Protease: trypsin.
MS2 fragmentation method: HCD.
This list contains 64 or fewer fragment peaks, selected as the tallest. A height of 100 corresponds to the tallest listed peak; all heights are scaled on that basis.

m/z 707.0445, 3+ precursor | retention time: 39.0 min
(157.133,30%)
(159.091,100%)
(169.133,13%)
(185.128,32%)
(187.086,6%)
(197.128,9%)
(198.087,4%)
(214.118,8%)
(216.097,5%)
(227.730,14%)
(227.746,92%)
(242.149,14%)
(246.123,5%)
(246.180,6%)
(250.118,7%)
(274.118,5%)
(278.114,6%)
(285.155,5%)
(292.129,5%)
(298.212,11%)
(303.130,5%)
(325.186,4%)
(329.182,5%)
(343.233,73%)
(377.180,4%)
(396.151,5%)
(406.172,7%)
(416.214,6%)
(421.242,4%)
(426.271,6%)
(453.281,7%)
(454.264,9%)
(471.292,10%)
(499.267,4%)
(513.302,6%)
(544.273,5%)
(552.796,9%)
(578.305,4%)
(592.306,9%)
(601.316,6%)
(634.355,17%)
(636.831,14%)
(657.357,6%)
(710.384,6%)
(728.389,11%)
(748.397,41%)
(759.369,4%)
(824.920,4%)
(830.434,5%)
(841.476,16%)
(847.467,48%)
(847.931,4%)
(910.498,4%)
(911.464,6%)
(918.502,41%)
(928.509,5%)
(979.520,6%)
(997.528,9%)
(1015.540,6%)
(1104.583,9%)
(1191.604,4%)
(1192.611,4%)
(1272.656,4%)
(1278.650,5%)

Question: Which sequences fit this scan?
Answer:
#1 AIIQSGSALSSWAVNYQPVK, probability 99%

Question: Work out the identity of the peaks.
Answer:
a2 157.133
W immonium 159.091
internal-PV-CO 169.133
b2 185.128
internal-PV 197.128
internal-QS-H2O 198.087
internal-VN 214.118
internal-QS 216.097
internal-IQ 242.149
internal-SW-CO 246.123
y2 246.180
internal-NY-CO 250.118
internal-SW 274.118
internal-NY 278.114
internal-AVN 285.155
internal-YQ 292.129
b3 298.212
internal-SGSA 303.130
internal-QPV 325.186
internal-IQS 329.182
y3 343.233
internal-VNY 377.180
internal-NYQ 406.172
b4 426.271
y4-H2O 453.281
y4-NH3 454.264
y4 471.292
b5 513.302
y9 2+ 552.796
y5 634.355
b7 657.357
b8-H2O 710.384
b8 728.389
y6 748.397
y7-NH3 830.434
b9 841.476
y7 847.467
b10-H2O 910.498
y17 2+ 911.464
y8 918.502
b10 928.509
b11-H2O 997.528
b11 1015.540
y9 1104.583
y10 1191.604
y10 isotope 1192.611
b13 1272.656
y11 1278.650